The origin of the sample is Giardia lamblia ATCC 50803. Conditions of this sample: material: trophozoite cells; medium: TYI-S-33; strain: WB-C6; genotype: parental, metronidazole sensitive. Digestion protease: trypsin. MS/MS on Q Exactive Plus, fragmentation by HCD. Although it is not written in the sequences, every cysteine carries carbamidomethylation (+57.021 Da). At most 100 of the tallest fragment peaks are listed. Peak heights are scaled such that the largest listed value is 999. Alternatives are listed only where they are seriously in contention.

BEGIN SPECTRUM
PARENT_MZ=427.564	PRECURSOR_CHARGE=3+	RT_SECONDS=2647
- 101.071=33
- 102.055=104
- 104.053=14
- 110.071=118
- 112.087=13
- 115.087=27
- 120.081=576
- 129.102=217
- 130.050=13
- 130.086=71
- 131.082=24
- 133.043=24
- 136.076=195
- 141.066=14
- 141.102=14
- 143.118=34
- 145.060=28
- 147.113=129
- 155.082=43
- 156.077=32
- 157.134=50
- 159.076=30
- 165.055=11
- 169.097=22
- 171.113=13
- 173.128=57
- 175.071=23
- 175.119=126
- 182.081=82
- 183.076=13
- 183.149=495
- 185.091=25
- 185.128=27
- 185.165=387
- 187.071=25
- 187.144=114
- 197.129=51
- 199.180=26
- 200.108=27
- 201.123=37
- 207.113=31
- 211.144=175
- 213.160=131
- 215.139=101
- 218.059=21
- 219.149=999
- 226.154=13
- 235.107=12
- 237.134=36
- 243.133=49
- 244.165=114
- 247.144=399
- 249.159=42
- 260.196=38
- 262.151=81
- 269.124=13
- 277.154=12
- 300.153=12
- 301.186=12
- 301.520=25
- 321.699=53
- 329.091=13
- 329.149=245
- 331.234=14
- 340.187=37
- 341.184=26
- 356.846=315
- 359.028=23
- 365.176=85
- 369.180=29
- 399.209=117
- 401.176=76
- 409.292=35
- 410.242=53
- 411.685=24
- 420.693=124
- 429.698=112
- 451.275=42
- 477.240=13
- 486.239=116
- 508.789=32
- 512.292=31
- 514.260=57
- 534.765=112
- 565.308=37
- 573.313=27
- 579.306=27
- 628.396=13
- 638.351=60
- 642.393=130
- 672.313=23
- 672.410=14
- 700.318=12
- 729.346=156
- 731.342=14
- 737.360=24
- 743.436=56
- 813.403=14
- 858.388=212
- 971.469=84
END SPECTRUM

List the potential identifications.
LVPLEGCIHSR
Reliability: 0.99

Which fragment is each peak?
102.06 (immonium E), 110.07 (immonium H), 112.09 (immonium R-17), 133.04 (immonium C(cam)), 175.12 (y1), 185.17 (a2), 200.11 (y3^2), 213.16 (b2), 262.15 (y2), 300.15 (int LEG), 340.19 (int PLE), 356.85 (y9^3), 365.18 (y6^2), 399.21 (y3), 420.69 (y7-18^2), 429.70 (y7^2), 486.24 (y8^2), 512.29 (y4), 534.77 (y9^2), 729.35 (y6), 858.39 (y7), 971.47 (y8)